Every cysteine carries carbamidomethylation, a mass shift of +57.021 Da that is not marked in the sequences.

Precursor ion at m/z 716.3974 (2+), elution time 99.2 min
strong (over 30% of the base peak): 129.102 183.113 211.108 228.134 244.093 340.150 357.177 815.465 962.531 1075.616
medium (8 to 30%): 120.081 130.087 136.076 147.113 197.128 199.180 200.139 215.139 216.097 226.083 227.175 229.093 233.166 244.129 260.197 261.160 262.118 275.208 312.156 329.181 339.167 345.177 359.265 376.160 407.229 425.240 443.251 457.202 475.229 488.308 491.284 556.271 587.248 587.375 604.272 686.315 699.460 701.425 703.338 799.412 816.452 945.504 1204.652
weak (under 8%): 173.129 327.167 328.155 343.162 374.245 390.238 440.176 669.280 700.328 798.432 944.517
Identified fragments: {"147.113": "y(1) +K", "260.197": "y(2) +I", "359.265": "y(3) +V", "488.308": "y(4) +E", "587.375": "y(5) +V", "701.425": "y(6) +N", "815.465": "y(7) +N", "962.531": "y(8) +F", "1075.616": "y(9) +I", "1204.652": "y(10) +E", "228.134": "b(2) +LN", "357.177": "b(3) +E", "129.102": "y(1)-H2O", "130.087": "y(1)-NH3", "798.432": "y(7)-NH3", "944.517": "y(8)-H2O", "945.504": "y(8)-NH3", "211.108": "b(2)-NH3", "339.167": "b(3)-H2O", "340.150": "b(3)-NH3", "200.139": "a(2)", "329.181": "a(3)", "216.097": "int. NE-CO", "226.083": "int. NE-H2O", "229.093": "int. NN", "233.166": "int. IF-CO", "244.093": "int. NE", "261.160": "int. IF", "262.118": "int. FN", "343.162": "int. NVE", "376.160": "int. FNN", "457.202": "int. NNVE", "475.229": "int. FNNV", "120.081": "imm F"}
Hits: {"LNEIFNNVEVIK": "99%"}
Chemical formula: C65H106N16O20
Mass error: +2.3 ppm
Bond coverage: 10 of 11
Order taken from the database: L1-N2

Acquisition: This one is from Helicobacter cinaedi CCUG 18818 = ATCC BAA-847. The sample: strain: ATCC BAA-847. Protease used: trypsin. Acquisition was done on Q Exactive HF.